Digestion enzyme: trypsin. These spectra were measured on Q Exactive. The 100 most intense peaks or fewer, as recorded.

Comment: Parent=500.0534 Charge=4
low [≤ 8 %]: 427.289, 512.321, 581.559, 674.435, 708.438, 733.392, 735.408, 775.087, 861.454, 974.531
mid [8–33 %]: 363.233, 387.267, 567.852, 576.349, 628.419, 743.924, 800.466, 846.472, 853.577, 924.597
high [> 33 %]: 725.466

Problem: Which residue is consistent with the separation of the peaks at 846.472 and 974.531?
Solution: Gap of 128.059 observed, consistent with residue mass 128.059 for glutamine (Q).

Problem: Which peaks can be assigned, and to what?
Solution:
ion	m/z
y3 +IVR	387.27
y6 +GAI	628.42
y7 +P	725.47
y7²⁺	363.23
y8 +K	853.58
y8²⁺	427.29
y9 +A	924.60
y14²⁺	743.92
y15²⁺ +I	800.47
b6	674.44
b8 +GD	846.47
b9 +Q	974.53
y7-NH3	708.44
y11-NH3²⁺	567.85
y14-NH3²⁺	735.41

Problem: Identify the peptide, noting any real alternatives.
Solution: LGVKIYGDQVAKPGAIIVR
Assignment confidence: very high, 99%

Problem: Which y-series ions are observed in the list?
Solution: y3, y6, y7, y8, y9, y14 and y15.

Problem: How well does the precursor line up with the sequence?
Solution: The theoretical value, m/z 500.0531, yields a relative error of +0.6 ppm.